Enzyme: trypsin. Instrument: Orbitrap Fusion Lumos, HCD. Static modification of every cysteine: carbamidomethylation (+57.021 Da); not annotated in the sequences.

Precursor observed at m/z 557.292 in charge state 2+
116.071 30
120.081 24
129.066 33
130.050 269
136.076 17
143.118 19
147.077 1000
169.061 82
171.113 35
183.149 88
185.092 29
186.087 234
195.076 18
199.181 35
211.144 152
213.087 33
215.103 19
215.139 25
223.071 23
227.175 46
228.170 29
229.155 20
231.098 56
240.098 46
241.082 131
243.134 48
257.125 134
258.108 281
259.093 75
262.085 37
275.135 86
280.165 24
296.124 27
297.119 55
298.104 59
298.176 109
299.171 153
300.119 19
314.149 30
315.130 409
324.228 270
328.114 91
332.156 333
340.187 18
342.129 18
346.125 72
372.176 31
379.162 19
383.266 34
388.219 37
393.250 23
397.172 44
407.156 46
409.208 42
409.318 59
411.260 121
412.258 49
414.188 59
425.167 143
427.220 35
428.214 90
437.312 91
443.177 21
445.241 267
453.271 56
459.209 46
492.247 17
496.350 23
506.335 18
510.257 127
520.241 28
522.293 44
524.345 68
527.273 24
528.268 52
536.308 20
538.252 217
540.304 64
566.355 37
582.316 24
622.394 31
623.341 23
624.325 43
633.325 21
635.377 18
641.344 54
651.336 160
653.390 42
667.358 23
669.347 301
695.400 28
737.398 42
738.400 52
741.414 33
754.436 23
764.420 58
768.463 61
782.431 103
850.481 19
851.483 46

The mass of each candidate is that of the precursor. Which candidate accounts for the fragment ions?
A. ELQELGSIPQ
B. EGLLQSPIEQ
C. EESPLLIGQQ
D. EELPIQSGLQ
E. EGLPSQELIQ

Result: C, EESPLLIGQQ. Ion types: b and y; matched: 2 for A, 1 for B, 10 for C, 4 for D and 1 for E.

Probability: 0.99
Fragment assignments: 129.07 [y1-H2O] | 130.05 [y1-NH3] | 143.12 [int(IG-CO)] | 147.08 [y1] | 171.11 [int(IG)] | 183.15 [int(PL-CO)] | 185.09 [int(SP)] | 186.09 [int(GQ)] | 199.18 [int(LL-CO)] | 211.14 [int(PL)] | 227.18 [int(LL)] | 231.10 [a2] | 241.08 [b2-H2O] | 257.13 [y2-H2O] | 258.11 [y2-NH3] | 259.09 [b2] | 275.14 [y2] | 280.17 [int(SPL-H2O)] | 298.18 [int(SPL)] | 299.17 [int(IGQ)] | 314.15 [y3-H2O] | 315.13 [y3-NH3] | 324.23 [int(PLL)] | 328.11 [b3-H2O] | 332.16 [y3] | 346.13 [b3] | 411.26 [int(SPLL)] | 412.26 [int(LIGQ)] | 425.17 [b4-H2O] | 427.22 [int(ESPL)] | 428.21 [y4-NH3] | 437.31 [int(PLLI)] | 443.18 [b4] | 445.24 [y4] | 538.25 [b5-H2O] | 622.39 [int(PLLIGQ)] | 651.34 [b6-H2O] | 669.35 [b6] | 754.44 [a7] | 764.42 [b7-H2O] | 768.46 [y7] | 782.43 [b7]